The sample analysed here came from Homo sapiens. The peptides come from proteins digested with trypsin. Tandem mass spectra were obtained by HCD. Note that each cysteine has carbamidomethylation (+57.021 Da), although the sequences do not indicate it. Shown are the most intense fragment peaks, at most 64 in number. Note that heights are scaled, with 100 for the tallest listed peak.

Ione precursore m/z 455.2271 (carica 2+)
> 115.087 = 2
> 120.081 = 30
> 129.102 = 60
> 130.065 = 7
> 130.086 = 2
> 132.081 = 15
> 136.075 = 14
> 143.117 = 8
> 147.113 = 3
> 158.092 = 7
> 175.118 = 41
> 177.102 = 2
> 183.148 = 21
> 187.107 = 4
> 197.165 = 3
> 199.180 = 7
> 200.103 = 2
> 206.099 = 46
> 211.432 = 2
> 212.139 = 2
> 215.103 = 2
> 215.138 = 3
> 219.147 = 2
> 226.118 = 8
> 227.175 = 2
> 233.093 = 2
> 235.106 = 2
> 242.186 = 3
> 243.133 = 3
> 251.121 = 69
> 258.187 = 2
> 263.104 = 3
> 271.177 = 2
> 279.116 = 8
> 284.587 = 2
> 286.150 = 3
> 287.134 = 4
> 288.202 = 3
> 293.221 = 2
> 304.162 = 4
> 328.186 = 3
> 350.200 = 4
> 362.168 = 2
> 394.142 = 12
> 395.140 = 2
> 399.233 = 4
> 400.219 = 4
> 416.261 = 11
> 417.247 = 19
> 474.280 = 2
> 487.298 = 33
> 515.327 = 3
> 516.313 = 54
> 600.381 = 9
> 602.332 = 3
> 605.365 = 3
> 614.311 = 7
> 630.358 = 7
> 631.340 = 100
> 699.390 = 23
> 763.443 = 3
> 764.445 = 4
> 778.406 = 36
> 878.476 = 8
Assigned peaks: y1 +R at 175.118; y2 +Q[+0.9840] at 304.162; y3 +L at 417.247; y4 +V at 516.313; y5 +D at 631.340; y6 +F at 778.406; b2 +MF at 279.116; b3 +D at 394.142; y1-NH3 at 158.092; y2-H2O at 286.150; y2-NH3 at 287.134; y3-H2O at 399.233; y3-NH3 at 400.219; y5-NH3 at 614.311; a2 at 251.121; internal DV-CO at 187.107; internal DV at 215.103; internal LQ[+0.9840]-CO at 215.138; internal FD-CO at 235.106; internal LQ[+0.9840] at 243.133; internal FD at 263.104; internal DVL at 328.186; internal FDV at 362.168; immonium F at 120.081
Best match: MFDVLQ[+0.9840]R
How sure: secure
Mods: deamidation on Q6 | Precursor error: -3.2 ppm | Explained intensity: 55% | Protein's organism: Homo sapiens | Observed mass: 908.440 Da | Order not fixed by the main ion series: none